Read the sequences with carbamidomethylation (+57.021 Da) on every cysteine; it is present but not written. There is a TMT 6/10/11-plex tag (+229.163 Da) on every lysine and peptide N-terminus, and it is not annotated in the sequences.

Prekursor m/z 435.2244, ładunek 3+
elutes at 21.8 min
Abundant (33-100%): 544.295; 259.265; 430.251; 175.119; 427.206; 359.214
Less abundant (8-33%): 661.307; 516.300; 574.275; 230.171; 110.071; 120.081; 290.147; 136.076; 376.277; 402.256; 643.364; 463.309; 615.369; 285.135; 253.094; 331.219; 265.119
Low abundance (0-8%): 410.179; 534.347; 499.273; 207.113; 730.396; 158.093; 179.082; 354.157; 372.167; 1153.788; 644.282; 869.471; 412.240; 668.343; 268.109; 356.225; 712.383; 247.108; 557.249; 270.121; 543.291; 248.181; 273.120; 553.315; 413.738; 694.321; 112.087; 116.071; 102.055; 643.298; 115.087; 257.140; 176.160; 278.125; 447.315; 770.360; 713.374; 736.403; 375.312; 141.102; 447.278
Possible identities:
- EANVSFHDR: 99%
PTMs: only the fixed ones; Chemical formula: C53[13C]4H87N16[15N]O18; Calculated monoisotopic mass: 1302.6520 Da; Mass error: -0.4 ppm; Bonds covered: 8 of 8; Protein's organism: Bacillus subtilis; Precursor neutral mass: 1302.651 Da
Assigned peaks:
  102.06 immonium E
  110.07 immonium H
  112.09 immonium R-NH3
  120.08 immonium F
  158.09 y1-NH3
  175.12 y1
  230.17 tag ion
  253.09 HD internal
  257.14 FH-CO internal
  273.12 y2-NH3
  285.14 FH internal
  290.15 y2
  331.22 a1
  354.16 SFH-H2O internal
  359.21 b1
  372.17 SFH internal
  402.26 a2
  410.18 y3-NH3
  412.24 b2-H2O
  427.21 y3
  430.25 b2
  516.30 a3
  544.30 b3
  557.25 y4-NH3
  574.28 y4
  615.37 a4
  643.30 y5-H2O
  643.36 b4
  644.28 y5-NH3
  661.31 y5
  712.38 b5-H2O
  713.37 b5-NH3
  730.40 b5

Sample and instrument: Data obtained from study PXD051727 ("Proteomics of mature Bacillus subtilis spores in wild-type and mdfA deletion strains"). Origin (species): Bacillus subtilis PY79. Experimental condition: strain: PY79; material: mature spores; extract: high pH reversed-phase peptide fraction; fraction: 1. Peptides were generated by digestion with trypsin. The mass spectrometer was Orbitrap Fusion.